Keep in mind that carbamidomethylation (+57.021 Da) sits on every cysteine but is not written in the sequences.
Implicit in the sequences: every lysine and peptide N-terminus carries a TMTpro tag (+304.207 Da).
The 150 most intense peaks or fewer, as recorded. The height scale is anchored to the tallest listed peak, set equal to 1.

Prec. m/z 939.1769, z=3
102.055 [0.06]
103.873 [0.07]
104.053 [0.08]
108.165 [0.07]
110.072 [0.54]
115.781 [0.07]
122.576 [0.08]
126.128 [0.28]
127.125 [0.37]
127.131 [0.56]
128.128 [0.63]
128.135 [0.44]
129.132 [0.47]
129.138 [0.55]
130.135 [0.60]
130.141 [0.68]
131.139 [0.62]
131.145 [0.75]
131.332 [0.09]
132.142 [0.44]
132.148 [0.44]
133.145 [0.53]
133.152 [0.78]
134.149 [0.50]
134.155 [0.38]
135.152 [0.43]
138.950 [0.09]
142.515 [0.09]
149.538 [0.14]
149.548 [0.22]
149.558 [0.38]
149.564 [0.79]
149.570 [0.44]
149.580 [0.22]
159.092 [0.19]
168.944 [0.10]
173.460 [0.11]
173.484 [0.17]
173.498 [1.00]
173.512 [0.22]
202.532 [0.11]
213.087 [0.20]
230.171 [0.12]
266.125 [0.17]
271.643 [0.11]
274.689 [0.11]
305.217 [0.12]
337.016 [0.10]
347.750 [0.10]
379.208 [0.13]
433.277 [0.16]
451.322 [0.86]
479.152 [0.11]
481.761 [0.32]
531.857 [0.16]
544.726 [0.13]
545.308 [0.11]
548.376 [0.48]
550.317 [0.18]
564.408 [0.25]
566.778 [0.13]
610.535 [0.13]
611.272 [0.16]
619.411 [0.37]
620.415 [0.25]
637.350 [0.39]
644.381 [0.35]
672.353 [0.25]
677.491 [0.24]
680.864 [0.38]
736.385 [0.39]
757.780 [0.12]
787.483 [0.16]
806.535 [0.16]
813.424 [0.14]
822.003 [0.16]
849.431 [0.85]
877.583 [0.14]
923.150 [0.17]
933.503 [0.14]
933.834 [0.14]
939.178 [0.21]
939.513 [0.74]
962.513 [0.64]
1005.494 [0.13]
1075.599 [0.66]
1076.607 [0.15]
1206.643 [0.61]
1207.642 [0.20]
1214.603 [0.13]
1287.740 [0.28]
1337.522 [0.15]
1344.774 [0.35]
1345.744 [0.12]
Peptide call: GSTSPDLLMHQGPPDTAEIIK
Assignment confidence: secure, 99%
Modified residues: only the fixed ones
Monoisotopic mass: 2814.5083 Da
Mass error: +0.2 ppm
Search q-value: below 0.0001
Assigned peaks: 451.322: y1; 564.408: y2; 677.491: y3; 806.535: y4; 1287.740: y9; 644.381: y9^2; 1344.774: y10; 550.317: b3; 637.350: b4; 849.431: b6; 962.513: b7; 1075.599: b8; 1206.643: b9; 672.353: b10^2; 736.385: b11^2; 813.424: b13^2; 1005.494: b17^2; 933.503: parent-NH3^3; 939.178: parent^3; 213.087: int(PD); 266.125: int(HQ); 611.272: int(PPDTAE); 102.055: imm E; 104.053: imm M; 110.072: imm H; 305.217: cleaved tag; 126.128: reporter; 127.125: reporter; 127.131: reporter; 128.128: reporter; 128.135: reporter; 129.132: reporter; 129.138: reporter; 130.135: reporter; 130.141: reporter; 131.139: reporter; 131.145: reporter; 132.142: reporter; 132.148: reporter; 133.145: reporter; 133.152: reporter; 134.149: reporter; 134.155: reporter; 135.152: reporter; 933.834: parent-NH3^3 13C; 1076.607: b8 13C; 1207.642: b9 13C

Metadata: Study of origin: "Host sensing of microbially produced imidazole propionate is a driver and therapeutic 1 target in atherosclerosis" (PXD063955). Sampled organism(s): Mus musculus. The sample was digested using trypsin. Spectra were recorded on Orbitrap Fusion using HCD fragmentation.